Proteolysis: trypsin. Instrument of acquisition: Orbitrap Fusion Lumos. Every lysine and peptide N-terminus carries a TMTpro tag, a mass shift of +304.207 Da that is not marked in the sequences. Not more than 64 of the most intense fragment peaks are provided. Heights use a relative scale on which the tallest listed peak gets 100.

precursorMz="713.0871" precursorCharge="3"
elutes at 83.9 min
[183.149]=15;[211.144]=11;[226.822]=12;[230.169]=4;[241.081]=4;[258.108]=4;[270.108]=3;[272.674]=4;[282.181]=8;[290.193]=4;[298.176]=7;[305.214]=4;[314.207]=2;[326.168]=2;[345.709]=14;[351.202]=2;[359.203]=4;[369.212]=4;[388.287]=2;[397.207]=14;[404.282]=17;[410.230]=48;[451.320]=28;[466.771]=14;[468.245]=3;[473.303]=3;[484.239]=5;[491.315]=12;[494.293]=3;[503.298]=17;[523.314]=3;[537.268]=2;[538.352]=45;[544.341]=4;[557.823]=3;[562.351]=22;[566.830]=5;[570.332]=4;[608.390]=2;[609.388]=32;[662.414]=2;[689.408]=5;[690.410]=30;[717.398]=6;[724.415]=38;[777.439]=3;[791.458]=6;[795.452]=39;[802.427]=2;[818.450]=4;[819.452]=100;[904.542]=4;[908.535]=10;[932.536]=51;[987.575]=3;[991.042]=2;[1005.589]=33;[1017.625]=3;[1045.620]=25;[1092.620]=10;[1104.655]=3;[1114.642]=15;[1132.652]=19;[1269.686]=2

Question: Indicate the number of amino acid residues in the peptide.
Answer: 15 residues.

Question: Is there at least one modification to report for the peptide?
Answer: No, nothing to report.

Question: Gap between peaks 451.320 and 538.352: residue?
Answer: With a residue mass of 87.032, serine (S) matches the gap of 87.032.

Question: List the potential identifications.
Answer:
  VSAQELLSPLADASK, probability 0.90

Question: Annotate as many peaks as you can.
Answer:
int PL-CO 183.149
int PL 211.144
int QE 258.108
int PLA 282.181
int LSP 298.176
cleaved tag 305.214
int LLS 314.207
int SPLA 369.212
int PLAD 397.207
b1 404.282
y1 451.320
int PLADA 468.245
b2-H2O 473.303
b2 491.315
y7-H2O++ 494.293
y7++ 503.298
y2 538.352
b3-H2O 544.341
b3 562.351
y3 609.388
a4 662.414
b4 690.410
y4 724.415
y5-H2O 777.439
a5 791.458
y5 795.452
b5-NH3 802.427
b5 819.452
a6 904.542
y6 908.535
b6 932.536
y7-H2O 987.575
y7 1005.589
a7 1017.625
b7 1045.620
y8 1092.620
a8 1104.655
b8-H2O 1114.642
b8 1132.652

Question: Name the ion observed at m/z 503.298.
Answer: The peak at m/z 503.298 is y7++: the last 7 residues (PLADASK), charge 2+.

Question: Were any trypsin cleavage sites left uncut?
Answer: Missed sites: 0.

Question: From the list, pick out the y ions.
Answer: y1, y2, y3, y4, y5, y6, y7 and y8.

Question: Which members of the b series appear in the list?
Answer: b1, b2, b3, b4, b5, b6, b7 and b8.